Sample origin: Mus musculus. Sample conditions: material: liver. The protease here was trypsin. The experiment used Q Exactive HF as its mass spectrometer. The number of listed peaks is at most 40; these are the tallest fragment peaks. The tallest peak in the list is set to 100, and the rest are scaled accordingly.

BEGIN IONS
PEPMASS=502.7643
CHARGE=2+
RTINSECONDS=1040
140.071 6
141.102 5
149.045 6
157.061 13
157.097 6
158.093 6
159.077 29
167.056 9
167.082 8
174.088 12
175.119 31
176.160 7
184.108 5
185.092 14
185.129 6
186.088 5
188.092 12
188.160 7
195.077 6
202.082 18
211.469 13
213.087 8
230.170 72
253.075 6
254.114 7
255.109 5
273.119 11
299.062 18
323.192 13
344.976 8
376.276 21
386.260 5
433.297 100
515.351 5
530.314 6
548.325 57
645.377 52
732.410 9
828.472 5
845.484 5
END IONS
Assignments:
- y1, 376.276
- y2, 433.297
- y3, 548.325
- y4, 645.377
- y4++, 323.192
- y5, 732.410
- b2, 159.077
- b3, 273.119
- y3-H2O, 530.314
- b3-H2O, 255.109
- internal-SP-CO, 157.097
- internal-AN-CO, 158.093
- internal-SP-H2O, 167.082
- internal-NS-CO, 174.088
- internal-SP, 185.092
- internal-AN, 186.088
- internal-NS, 202.082
- internal-PD, 213.087
- whole tag, 230.170
Candidate: SANSPDGK(tmt)
Estimated confidence: high
Also possible: none
PTMs: a TMT 6/10/11-plex tag on K8
Theoretical neutral mass: 1003.5137 Da
Mass error: +0.3 ppm
Explained intensity: 71%
Cleavages seen: 6 of 7
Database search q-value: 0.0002
Protein's organism: Mus musculus
Precursor neutral mass: 1003.514 Da
Order not shown by the fragments: S1-A2